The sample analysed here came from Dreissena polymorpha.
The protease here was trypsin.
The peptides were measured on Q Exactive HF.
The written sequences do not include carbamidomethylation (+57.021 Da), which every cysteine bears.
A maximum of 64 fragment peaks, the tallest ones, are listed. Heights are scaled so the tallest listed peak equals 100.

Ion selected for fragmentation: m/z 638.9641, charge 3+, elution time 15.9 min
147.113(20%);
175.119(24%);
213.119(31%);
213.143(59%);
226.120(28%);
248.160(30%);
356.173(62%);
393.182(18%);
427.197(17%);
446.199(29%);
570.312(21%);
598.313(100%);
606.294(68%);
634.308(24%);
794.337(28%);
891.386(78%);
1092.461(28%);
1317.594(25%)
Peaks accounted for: {"147.113": "y1", "248.160": "y2", "634.308": "y6", "794.337": "y7", "891.386": "y8", "446.199": "y8^2", "1092.461": "y11", "1317.594": "y13", "598.313": "b6", "226.120": "b3-NH3", "570.312": "a6", "356.173": "int FAH", "427.197": "int PQGGS"}
Candidate peptides:
1) GGKFAHPQGGSPCAGEETK 90%
Elemental formula: C80H123N25O28S; Monoisotopic mass: 1913.8690 Da; Matched intensity: 71%; Bonds covered: 7 of 18; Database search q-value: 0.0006; Protein: Uncharacterized protein (DPMN_089093, A0A9D4KVR5)